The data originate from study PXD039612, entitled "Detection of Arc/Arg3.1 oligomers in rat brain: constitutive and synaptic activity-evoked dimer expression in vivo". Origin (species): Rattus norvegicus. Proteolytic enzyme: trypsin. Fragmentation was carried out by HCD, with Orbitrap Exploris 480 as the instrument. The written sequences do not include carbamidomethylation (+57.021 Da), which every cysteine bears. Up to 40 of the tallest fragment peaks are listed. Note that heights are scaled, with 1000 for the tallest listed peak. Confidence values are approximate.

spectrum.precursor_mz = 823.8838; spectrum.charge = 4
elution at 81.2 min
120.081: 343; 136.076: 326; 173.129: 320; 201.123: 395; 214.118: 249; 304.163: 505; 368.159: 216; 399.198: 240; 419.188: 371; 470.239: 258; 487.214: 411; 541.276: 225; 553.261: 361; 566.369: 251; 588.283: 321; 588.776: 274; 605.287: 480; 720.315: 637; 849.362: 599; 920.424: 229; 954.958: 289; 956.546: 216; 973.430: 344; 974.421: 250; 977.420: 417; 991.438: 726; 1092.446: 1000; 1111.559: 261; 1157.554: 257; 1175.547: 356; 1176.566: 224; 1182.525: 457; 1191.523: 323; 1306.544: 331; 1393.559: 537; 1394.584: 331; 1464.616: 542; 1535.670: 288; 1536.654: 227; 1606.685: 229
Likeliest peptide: TTAQASSNTELALGGAAAAAAASDVDQEDSVDER, probability 90%
PTMs: none
Formula: C131H214N40O59
Matched intensity: 58%
Cleavages seen: 16 of 33
Measured neutral mass: 3291.506 Da
Marked peaks: 214.12 [internal AAA], 304.16 [y(2)], 419.19 [y(3)], 605.29 [y(5)], 720.32 [y(6)], 849.36 [y(7)], 973.43 [b(10)-H2O], 974.42 [y(20)^2], 977.42 [y(8)], 991.44 [b(10)], 1092.45 [y(9)], 1157.55 [b(12)-H2O], 1175.55 [b(12)], 1191.52 [y(10)], 1306.54 [y(11)], 1393.56 [y(12)], 1464.62 [y(13)], 1535.67 [y(14)], 1606.69 [y(15)]